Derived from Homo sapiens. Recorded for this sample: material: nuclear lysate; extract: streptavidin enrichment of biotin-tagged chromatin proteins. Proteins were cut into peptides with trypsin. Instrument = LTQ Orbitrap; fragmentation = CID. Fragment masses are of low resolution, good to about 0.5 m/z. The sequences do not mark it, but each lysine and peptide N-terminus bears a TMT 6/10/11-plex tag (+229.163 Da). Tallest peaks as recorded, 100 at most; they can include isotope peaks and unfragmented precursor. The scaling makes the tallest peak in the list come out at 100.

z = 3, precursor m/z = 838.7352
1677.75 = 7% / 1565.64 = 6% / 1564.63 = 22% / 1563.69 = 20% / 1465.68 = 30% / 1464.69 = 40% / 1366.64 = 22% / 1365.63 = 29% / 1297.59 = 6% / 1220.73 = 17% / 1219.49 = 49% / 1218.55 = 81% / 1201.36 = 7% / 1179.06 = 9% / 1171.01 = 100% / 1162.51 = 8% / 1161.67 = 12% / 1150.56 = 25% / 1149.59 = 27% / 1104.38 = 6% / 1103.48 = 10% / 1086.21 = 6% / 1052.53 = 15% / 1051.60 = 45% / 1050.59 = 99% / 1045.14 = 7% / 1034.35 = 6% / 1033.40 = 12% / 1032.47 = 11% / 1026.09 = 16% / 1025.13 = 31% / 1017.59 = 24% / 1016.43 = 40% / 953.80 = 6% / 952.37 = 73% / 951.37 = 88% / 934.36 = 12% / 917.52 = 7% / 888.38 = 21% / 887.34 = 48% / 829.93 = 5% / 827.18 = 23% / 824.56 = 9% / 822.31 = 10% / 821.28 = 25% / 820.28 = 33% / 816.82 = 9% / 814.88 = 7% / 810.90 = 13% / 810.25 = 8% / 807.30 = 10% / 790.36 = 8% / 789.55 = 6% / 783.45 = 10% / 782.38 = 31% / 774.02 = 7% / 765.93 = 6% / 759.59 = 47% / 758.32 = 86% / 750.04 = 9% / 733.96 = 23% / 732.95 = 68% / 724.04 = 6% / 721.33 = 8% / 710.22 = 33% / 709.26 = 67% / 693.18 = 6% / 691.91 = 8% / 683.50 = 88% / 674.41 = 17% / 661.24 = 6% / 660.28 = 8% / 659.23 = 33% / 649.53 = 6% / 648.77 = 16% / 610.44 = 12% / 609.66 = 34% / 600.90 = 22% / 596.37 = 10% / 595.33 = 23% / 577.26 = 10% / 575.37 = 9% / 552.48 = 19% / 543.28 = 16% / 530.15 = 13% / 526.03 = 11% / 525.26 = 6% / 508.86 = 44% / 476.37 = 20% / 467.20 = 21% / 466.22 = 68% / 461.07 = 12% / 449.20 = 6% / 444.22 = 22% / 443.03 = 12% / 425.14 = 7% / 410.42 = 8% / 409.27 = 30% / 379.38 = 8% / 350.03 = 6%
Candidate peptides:
* DGQEVEESDFVVLENEGPHR - 0.99
Elemental formula: C104[13C]4H165N28[15N]O40
Intensity explained: 70%
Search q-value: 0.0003
From protein: Obscurin-like protein 1 (OBSL1, O75147)
Taxon: Homo sapiens
Precursor neutral mass: 2513.184 Da
Fragment assignments: 409.27: y3, 410.42: y3 M+1, 449.20: y4-NH3, 466.22: y4, 467.20: y4 M+1, 476.37: y8++, 526.03: y9++, 530.15: b3, 575.37: y10++, 577.26: y5-H2O, 595.33: y5, 596.37: y5 M+1, 648.77: y11++, 659.23: b4, 660.28: b4 M+1, 674.41: b10-H2O++, 683.50: b10++, 709.26: y6, 710.22: y6 M+1, 732.95: b11++, 750.04: y13++, 758.32: b5, 782.38: b12++, 814.88: y14++, 829.93: b13-H2O++, 887.34: b6, 888.38: b6 M+1, 934.36: y8-NH3, 951.37: y8, 1016.43: b7, 1017.59: b7 M+1, 1025.13: b16++, 1032.47: y9-H2O, 1033.40: y9-NH3, 1034.35: y9-NH3 M+1, 1050.59: y9, 1051.60: y9 M+1, 1103.48: b8, 1104.38: b8 M+1, 1149.59: y10, 1150.56: y10 M+1, 1161.67: b19-H2O++, 1171.01: b19++, 1201.36: b9-NH3, 1218.55: b9, 1219.49: b9 M+1, 1365.63: b10, 1366.64: b10 M+1, 1464.69: b11, 1465.68: b11 M+1, 1563.69: b12, 1564.63: b12 M+1